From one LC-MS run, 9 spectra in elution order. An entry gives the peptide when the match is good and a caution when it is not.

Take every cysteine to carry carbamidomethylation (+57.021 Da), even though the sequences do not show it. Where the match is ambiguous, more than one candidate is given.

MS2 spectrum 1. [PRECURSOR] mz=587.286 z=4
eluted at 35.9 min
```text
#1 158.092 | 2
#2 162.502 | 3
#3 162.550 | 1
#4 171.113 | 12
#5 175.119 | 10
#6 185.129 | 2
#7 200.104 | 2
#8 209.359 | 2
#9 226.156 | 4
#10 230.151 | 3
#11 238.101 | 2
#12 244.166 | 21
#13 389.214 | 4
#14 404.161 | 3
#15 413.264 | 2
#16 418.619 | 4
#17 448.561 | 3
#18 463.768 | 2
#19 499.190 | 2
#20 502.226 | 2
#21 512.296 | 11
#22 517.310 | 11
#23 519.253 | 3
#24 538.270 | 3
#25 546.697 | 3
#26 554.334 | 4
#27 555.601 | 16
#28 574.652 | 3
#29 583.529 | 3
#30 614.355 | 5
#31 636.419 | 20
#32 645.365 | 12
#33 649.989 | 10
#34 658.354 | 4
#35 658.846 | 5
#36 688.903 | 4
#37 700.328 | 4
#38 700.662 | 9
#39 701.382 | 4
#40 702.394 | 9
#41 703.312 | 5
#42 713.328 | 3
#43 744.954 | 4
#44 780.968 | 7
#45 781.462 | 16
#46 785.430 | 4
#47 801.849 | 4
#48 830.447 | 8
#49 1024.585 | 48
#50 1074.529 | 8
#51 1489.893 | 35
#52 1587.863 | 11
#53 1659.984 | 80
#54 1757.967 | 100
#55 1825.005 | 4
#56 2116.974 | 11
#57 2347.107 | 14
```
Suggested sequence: TKEEQYDHLEEAEVQKVDR [90%]
Modifications: none
Peak identities: 175.119 = y1, 389.214 = y3, 517.310 = y4, 645.365 = y5, 658.354 = y11^2, 2116.974 = y17, 230.151 = b2, 801.849 = b13^2, 158.092 = y1-NH3

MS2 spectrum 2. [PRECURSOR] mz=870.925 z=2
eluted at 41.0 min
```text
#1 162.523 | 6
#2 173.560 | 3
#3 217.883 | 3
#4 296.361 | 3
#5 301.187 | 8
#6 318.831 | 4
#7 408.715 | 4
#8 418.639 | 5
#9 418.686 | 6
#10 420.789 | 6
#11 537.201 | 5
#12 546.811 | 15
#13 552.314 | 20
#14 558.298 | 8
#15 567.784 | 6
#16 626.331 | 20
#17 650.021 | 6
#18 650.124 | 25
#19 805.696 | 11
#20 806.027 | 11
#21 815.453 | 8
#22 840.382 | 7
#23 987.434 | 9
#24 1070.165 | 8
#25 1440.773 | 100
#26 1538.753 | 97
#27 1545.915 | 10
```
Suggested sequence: TTPPTQKPPS(+79.97)PPMPGK [90%]
Modifications: phosphorylation on S10
Peak identities: 301.187 = y3, 626.331 = y6, 987.434 = y9, 1538.753 = y14, 1440.773 = y14-H3PO4, 552.314 = internal PPTQK

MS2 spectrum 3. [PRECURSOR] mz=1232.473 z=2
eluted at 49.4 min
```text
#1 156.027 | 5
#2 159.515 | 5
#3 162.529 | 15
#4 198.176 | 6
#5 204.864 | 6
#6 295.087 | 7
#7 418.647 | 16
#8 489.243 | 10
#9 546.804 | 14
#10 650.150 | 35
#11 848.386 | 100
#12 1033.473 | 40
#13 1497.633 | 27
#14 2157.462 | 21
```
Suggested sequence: EACS(+79.97)PVNEGDEYGGAPTNTCGAK [60%]
Peak identities: 848.386 = y8, 1033.473 = y11, 1497.633 = y15

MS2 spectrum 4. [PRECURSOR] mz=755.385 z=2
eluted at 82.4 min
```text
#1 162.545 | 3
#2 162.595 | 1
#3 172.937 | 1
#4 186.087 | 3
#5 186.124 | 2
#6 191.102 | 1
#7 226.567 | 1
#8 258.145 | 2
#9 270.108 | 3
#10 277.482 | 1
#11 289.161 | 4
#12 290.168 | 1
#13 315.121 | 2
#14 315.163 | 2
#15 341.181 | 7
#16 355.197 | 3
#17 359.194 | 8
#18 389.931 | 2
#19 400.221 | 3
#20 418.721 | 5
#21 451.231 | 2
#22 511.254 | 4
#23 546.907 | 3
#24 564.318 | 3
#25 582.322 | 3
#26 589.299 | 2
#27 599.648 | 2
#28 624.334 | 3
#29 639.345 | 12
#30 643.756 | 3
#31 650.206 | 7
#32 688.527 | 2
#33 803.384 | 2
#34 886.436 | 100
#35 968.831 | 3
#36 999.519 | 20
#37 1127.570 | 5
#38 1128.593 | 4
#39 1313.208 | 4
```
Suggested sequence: DGPLQIPAVSQDNR [90%]
Modifications: none
Peak identities: 289.161 = y2, 886.436 = y8, 999.519 = y9, 1127.570 = y10, 270.108 = b3, 511.254 = b5, 624.334 = b6, 258.145 = internal AVS, 315.163 = internal VSQ, 355.197 = internal PAVS

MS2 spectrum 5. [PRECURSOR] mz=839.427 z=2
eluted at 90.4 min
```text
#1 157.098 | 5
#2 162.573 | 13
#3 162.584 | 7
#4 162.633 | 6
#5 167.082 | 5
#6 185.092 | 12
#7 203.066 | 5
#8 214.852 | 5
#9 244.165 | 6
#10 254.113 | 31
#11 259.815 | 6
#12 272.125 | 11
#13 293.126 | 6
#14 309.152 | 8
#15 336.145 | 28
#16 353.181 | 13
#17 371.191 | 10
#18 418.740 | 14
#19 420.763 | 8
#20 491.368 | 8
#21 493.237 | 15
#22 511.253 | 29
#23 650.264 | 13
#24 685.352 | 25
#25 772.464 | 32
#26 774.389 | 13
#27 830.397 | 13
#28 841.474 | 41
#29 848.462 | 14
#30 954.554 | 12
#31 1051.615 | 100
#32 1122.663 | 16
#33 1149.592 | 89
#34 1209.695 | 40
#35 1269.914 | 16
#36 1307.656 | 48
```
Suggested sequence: SPSVSAPIS(+79.97)PTQSLVK [95%]
Modifications: phosphorylation on S9
Peak identities: 772.464 = y7, 1149.592 = y10, 1307.656 = y12, 185.092 = b2, 272.125 = b3, 371.191 = b4, 841.474 = y8-H3PO4, 954.554 = y9-H3PO4, 1051.615 = y10-H3PO4, 1122.663 = y11-H3PO4, 1209.695 = y12-H3PO4, 167.082 = b2-H2O, 254.113 = b3-H2O, 353.181 = b4-H2O, 511.253 = b6-H2O, 157.098 = a2

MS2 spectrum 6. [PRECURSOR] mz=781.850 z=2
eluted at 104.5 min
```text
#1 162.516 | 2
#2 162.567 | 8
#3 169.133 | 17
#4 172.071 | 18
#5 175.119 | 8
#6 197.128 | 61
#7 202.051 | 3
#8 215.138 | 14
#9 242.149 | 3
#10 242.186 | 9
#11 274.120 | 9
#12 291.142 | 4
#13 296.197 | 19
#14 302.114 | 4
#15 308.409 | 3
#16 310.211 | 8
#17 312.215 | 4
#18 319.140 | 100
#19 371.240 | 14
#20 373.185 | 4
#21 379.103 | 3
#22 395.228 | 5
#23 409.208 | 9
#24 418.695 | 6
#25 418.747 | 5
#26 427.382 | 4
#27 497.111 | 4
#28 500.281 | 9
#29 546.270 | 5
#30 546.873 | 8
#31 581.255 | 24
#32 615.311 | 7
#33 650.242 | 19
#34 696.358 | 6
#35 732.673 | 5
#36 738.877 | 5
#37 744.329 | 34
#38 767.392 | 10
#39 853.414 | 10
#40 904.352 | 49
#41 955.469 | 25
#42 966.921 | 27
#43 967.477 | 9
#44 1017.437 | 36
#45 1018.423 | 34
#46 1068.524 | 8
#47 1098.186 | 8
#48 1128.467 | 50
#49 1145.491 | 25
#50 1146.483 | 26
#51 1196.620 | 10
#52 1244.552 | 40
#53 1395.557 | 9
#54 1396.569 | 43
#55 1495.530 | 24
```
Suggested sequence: NGFVQLCYGDFDK [99%]
Modifications: only the fixed ones
Peak identities: 409.208 = y3, 581.255 = y5, 744.329 = y6, 904.352 = y7, 1017.437 = y8, 1145.491 = y9, 1244.552 = y10, 172.071 = b2, 319.140 = b3, 546.270 = b5, 1128.467 = y9-NH3, 302.114 = b3-NH3, 291.142 = a3, 242.149 = internal QL, 274.120 = internal LC

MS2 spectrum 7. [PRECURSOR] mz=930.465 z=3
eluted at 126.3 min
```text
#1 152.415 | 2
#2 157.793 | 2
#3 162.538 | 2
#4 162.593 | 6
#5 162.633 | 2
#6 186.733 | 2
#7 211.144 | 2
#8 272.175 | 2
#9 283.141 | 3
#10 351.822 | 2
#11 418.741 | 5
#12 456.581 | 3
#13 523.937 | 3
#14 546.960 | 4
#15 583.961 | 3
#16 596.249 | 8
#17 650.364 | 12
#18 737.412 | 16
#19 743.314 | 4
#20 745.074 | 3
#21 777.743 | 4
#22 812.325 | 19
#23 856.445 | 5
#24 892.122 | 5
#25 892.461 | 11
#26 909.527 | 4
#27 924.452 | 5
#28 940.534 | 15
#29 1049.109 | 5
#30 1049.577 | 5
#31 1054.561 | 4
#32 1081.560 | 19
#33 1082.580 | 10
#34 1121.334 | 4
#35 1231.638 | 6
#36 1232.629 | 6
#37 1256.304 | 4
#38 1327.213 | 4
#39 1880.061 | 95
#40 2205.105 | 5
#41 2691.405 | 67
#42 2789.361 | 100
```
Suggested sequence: DGASGAHFS(+79.97)PPLVPFQSSSLRPSVLR [60%]
Peak identities: 737.412 = y13^2, 1880.061 = y17, 940.534 = y17^2, 892.122 = y25^3, 596.249 = b7, 743.314 = b8, 812.325 = b9-H3PO4, 924.452 = precursor-H2O^3, 2789.361 = precursor, 892.461 = y25^3 iso1

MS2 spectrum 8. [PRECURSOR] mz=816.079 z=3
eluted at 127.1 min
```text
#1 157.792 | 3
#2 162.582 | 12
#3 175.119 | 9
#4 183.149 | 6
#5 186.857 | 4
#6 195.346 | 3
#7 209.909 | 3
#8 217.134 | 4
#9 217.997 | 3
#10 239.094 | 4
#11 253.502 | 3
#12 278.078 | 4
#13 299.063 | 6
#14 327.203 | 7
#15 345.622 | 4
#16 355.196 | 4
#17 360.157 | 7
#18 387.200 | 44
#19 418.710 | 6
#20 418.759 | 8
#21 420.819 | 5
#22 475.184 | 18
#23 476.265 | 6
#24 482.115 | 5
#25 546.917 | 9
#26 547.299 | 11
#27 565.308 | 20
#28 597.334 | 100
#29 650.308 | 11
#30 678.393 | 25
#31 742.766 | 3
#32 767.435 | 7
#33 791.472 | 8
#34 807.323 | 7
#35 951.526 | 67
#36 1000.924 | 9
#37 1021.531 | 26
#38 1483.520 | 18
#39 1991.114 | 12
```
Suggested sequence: INHTVILDDPFDDPSGLPIPDR [90%]
Modifications: none
Peak identities: 175.119 = y1, 387.200 = y3, 597.334 = y5, 767.435 = y7, 951.526 = y9, 476.265 = y9^2, 565.308 = b5, 678.393 = b6, 791.472 = b7, 1021.531 = b9, 547.299 = b5-H2O, 355.196 = internal PSGL, 360.157 = internal DPF, 475.184 = internal DDPF

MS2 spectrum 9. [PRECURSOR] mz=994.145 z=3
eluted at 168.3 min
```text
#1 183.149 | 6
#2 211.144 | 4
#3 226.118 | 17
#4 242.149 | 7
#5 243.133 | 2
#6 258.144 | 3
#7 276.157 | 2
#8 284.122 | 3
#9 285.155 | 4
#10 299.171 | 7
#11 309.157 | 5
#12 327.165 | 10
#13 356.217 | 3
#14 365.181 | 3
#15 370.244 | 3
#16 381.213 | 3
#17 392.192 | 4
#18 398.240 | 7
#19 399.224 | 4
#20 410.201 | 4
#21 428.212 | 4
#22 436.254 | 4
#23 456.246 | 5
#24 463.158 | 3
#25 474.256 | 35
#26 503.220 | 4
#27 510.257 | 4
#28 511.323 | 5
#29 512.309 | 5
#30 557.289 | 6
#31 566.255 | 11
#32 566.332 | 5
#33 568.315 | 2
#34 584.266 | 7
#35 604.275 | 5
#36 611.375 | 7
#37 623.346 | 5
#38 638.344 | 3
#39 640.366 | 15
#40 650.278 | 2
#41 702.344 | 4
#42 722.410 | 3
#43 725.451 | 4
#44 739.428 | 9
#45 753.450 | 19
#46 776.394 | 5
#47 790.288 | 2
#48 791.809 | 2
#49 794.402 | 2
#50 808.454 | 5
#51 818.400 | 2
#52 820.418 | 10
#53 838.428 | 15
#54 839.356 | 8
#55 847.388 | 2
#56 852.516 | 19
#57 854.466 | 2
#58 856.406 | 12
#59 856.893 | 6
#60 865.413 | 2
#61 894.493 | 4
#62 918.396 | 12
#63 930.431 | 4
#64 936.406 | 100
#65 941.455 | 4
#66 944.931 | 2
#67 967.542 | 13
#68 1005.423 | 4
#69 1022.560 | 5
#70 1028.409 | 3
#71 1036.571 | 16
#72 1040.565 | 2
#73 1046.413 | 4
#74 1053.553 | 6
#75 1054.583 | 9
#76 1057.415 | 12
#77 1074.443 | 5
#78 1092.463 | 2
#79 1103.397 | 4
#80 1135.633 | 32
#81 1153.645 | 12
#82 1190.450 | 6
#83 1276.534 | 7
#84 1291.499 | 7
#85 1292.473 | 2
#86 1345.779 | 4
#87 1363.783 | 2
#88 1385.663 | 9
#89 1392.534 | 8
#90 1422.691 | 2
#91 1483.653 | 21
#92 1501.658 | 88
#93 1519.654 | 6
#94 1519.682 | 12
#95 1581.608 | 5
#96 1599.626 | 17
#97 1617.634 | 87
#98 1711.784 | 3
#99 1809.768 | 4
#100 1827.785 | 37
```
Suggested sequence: IQGVLELVDSIPLPQSTSS(+79.97)PPST(+79.97)PTEK [95%] or IQGVLELVDSIPLPQSTSS(+79.97)PPS(+79.97)TPTEK [5%]
Too few site-determining ions to place the modification firmly.
Modifications: phosphorylation on S19 and phosphorylation on T23
Peak identities under the best match: 276.157 = y2, 474.256 = y4, 839.356 = y7, 936.406 = y8, 1103.397 = y9, 1190.450 = y10, 1291.499 = y11, 242.149 = b2, 299.171 = b3, 398.240 = b4, 511.323 = b5, 640.366 = b6, 753.450 = b7, 852.516 = b8, 967.542 = b9, 1054.583 = b10, 258.144 = y2-H2O, 456.246 = y4-H2O, 557.289 = y5-H3PO4, 838.428 = y8-H3PO4, 918.396 = y8-H2O, 1005.423 = y9-H3PO4, 503.220 = y9-H3PO4^2, 1092.463 = y10-H3PO4, 381.213 = b4-NH3, 623.346 = b6-NH3, 1036.571 = b10-H2O, 370.244 = a4, 725.451 = a7, 285.155 = internal QGV, 356.217 = internal LEL, 399.224 = internal GVLE, 436.254 = internal PLPQ, 463.158 = internal PPST(+79.97)

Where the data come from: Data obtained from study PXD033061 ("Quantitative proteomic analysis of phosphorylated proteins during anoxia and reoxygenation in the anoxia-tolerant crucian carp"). Sample from Carassius carassius. The study asks how protein phosphorylation in the brain and liver of the anoxia-tolerant crucian carp changes during anoxia and reoxygenation. Fish were kept 5 days in normoxia, 5 days in anoxia, or 5 days in anoxia followed by 1 day of reoxygenation, and phosphopeptides were quantified label-free. This deposit holds only brain runs. Experimental condition: material: brain; extract: phosphopeptides (TiO2 enrichment). Protein digestion was performed with trypsin. Instrument = Q Exactive.